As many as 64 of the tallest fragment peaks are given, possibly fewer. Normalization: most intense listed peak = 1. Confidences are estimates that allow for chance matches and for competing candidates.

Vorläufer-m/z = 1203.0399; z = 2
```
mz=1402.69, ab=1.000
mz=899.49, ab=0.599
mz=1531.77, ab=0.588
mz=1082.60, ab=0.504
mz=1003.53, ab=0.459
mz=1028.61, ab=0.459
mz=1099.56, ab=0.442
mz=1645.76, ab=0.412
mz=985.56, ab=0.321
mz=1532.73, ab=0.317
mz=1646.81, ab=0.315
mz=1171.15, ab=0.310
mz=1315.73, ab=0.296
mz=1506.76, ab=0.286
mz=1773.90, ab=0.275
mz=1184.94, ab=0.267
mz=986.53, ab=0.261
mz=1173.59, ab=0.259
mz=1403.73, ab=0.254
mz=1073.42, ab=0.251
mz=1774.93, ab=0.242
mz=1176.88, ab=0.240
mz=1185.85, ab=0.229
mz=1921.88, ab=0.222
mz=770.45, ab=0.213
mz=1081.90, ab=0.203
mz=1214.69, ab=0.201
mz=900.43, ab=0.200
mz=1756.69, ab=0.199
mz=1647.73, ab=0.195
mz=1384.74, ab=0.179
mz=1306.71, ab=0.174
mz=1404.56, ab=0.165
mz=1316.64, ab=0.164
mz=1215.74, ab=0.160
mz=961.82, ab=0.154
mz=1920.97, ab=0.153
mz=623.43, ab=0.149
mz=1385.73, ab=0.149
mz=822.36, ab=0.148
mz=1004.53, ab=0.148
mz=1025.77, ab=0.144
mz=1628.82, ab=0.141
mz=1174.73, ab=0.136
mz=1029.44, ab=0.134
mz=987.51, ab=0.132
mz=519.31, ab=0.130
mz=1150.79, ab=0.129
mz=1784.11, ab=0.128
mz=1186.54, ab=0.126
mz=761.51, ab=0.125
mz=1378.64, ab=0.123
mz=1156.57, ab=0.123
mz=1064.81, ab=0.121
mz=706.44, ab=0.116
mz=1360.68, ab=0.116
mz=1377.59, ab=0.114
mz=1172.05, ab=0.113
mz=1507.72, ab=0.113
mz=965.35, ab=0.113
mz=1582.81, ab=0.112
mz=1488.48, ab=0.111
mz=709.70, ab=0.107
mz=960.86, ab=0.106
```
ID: EILEFQNESTDAEEFM[Oxidation]ESLK - firm
Modifications: oxidation on M16
Molecular formula: C103H157N23O41S
Theoretical neutral mass: 2404.0628 Da
Bond coverage: 13 of 19
Measured neutral mass: 2404.065 Da
Residues whose order the peaks leave open: E1-L3, M16-K20
Marked peaks: y5 = 623.43; y6 = 770.45; y7 = 899.49; y8 = 1028.61; y9 = 1099.56; y10 = 1214.69; y11 = 1315.73; y12 = 1402.69; y13 = 1531.77; y14 = 1645.76; y15 = 1773.90; y16 = 1920.97; y17(2+) = 1025.77; b8 = 1003.53; b11 = 1306.71; b12 = 1377.59; b13 = 1506.76; b8-18 = 985.56; b10-18 = 1173.59; b12-17 = 1360.68; y7 M+1 = 900.43; b8 M+1 = 1004.53; y8 M+1 = 1029.44; b10-18 M+1 = 1174.73; y10 M+1 = 1215.74; y11 M+1 = 1316.64; y12 M+1 = 1403.73; b13 M+1 = 1507.72; y13 M+1 = 1532.73; y14 M+1 = 1646.81; y15 M+1 = 1774.93; y16 M+1 = 1921.88

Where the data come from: Sample origin: Bacillus subtilis subsp. subtilis str. 168. Conditions of this sample: strain: 168; material: affinity pull-down eluate; extract: SDS-PAGE gel band, in-gel trypsin digest. For digestion, trypsin was used. For these spectra the fragmentation method was CID. Fragment masses are of low resolution, good to about 0.5 m/z.